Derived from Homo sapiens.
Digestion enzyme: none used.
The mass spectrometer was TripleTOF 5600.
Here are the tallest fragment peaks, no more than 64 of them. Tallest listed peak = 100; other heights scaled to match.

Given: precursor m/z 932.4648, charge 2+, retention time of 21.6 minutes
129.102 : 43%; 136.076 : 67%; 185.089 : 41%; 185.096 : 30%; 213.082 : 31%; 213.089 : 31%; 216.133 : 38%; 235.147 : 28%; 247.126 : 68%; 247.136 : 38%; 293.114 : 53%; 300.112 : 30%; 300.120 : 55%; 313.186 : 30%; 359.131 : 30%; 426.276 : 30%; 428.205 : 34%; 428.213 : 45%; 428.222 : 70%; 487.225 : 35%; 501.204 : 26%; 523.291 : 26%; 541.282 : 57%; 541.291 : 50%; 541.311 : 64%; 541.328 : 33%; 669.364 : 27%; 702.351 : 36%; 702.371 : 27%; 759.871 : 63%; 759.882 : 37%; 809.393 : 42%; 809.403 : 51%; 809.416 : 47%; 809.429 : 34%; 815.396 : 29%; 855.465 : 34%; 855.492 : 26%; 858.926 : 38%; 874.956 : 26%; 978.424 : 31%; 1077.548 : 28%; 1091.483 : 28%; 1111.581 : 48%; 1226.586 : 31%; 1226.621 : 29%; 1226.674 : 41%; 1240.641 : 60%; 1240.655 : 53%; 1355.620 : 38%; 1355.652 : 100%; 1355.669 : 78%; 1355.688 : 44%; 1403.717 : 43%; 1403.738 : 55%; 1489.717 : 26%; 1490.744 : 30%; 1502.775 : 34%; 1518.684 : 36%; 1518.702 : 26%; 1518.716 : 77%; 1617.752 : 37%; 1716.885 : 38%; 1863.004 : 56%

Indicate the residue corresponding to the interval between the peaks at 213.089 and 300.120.
The gap amounts to 87.031; the matching residue is serine (S) at residue mass 87.032.

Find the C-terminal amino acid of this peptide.
Glutamate, i.e. E.

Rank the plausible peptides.
DPSKIKWGDAGAEYVVE (prob. 0.99)

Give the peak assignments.
136.076,imm Y
185.089,a2
213.089,b2
247.126,y2
300.120,b3
313.186,internal PSK
359.131,internal WGD
426.276,internal PSKI
428.213,b4
487.225,internal KWGD
523.291,b5-H2O
541.282,b10-NH3^2+
541.291,b5
759.871,b14^2+
809.403,b15^2+
855.465,b7
858.926,b16^2+
874.956,y16^2+
1226.621,b12
1355.652,b13
1518.716,b14
1617.752,b15
1716.885,b16